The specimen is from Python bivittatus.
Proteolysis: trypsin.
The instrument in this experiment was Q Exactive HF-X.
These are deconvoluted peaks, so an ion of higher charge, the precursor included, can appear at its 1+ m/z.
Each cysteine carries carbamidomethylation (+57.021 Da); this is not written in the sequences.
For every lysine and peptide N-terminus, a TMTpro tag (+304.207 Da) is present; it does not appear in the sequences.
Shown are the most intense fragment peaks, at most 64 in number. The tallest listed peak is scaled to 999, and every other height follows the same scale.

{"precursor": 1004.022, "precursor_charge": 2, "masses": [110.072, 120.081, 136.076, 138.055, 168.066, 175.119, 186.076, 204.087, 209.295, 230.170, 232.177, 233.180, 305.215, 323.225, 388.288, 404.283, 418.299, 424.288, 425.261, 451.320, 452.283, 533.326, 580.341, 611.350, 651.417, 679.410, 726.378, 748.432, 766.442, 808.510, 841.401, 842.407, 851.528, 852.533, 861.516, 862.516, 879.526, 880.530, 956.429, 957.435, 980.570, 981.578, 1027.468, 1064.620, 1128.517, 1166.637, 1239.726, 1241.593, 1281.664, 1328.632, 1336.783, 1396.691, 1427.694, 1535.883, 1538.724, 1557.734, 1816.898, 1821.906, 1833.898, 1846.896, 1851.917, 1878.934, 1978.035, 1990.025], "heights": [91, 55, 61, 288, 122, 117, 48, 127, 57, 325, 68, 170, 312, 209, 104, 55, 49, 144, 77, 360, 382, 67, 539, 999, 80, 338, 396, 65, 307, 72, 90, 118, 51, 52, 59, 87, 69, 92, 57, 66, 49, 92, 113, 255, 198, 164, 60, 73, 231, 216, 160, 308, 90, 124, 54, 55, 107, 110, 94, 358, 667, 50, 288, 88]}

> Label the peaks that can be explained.
- y1 +K, 451.320
- y2 +C, 611.350
- y3 +N[Deamidated], 726.378
- y4 +D, 841.401
- y5 +D, 956.429
- y6 +A, 1027.468
- y7 +T, 1128.517
- y8 +I, 1241.593
- y9 +S, 1328.632
- y10 +V, 1427.694
- b1 +F, 452.283
- b2 +Q, 580.341
- b3 +V, 679.410
- b4 +S, 766.442
- b5 +I, 879.526
- b6 +T, 980.570
- b8 +AD, 1166.637
- b9 +D, 1281.664
- b10 +N[Deamidated], 1396.691
- b4-H2O, 748.432
- b5-H2O, 861.516
- b11-H2O, 1538.724
- a1, 424.288
- a3, 651.417
- a5, 851.528
- F immonium, 120.081
- whole tag, 305.215
- a5 M+1, 852.533
- y5 M+1, 957.435

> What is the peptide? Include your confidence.
FQVSITADDN[Deamidated]CK
Confidence: firm

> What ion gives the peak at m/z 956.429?
That's y5 at m/z 956.429, in other words the last 5 residues (DDNCK), charge 1+.

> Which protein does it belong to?
Blood vessel epicardial substance (BVES, A0A9F2MYN1), residues 214 to 225.

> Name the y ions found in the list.
y1, y2, y3, y4, y5, y6, y7, y8, y9 and y10.